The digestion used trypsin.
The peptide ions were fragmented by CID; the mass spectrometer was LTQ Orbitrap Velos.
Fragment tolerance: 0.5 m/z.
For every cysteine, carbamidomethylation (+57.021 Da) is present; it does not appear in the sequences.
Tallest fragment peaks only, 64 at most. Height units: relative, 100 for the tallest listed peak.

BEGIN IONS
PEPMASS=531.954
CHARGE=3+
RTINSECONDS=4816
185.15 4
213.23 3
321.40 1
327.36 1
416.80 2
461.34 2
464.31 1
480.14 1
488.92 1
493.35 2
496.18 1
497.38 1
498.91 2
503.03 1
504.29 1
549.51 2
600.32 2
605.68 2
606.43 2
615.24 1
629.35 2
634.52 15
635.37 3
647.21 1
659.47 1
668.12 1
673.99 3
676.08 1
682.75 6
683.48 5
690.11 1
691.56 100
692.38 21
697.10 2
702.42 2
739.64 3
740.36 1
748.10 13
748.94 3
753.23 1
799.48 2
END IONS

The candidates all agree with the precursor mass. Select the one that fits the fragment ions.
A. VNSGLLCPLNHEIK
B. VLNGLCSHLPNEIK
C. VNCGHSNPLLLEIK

B; VLNGLCSHLPNEIK.

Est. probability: 0.99
Marked peaks: 691.56 (y12 2+), 634.52 (y11 2+), 748.10 (y13 2+), 185.15 (a2), 213.23 (b2)